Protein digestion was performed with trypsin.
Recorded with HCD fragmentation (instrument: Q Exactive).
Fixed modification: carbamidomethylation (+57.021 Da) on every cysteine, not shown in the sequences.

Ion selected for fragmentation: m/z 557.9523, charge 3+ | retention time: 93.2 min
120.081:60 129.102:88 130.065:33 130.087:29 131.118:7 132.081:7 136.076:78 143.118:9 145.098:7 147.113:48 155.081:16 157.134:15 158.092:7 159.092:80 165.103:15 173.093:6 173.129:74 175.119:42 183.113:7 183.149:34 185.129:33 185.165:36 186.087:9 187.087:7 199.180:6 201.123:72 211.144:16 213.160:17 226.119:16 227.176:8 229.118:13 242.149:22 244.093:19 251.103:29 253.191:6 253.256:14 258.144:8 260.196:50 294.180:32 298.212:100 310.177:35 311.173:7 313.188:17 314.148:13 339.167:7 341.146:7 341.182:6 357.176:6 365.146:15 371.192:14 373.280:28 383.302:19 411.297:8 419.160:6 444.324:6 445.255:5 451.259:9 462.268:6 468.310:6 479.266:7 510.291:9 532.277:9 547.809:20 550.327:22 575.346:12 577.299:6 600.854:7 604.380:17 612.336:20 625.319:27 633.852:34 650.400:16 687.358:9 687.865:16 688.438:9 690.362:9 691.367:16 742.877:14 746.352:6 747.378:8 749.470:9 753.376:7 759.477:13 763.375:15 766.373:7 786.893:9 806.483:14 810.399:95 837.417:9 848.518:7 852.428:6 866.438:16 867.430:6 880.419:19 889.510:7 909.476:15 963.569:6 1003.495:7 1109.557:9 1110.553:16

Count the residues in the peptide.
Residue count: 14.

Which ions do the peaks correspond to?
y7 810.399
y1-H2O 129.102
Imm-W 159.092
Imm-Y 136.076
y1 147.113
a2 185.165
y2 310.177
y1-NH3 130.087
y5 625.319
b2 213.160
int NSY 365.146
y8 909.476
b6 763.375
y4 510.291
y13²⁺ 786.893
y6 753.376
b5 577.299
b6-NH3 746.352

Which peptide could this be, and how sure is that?
VLNSYWVGQDSIYK - firm, 99%

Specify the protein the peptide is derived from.
Ribosomal protein L15 (NEMVEDRAFT_v1g194235, A7SWD4), residues 115 to 128.

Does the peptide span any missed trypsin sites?
The peptide contains none.

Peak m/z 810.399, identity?
Ion y7 is the peak at m/z 810.399: the last 7 residues (GQDSIYK), charge 1+.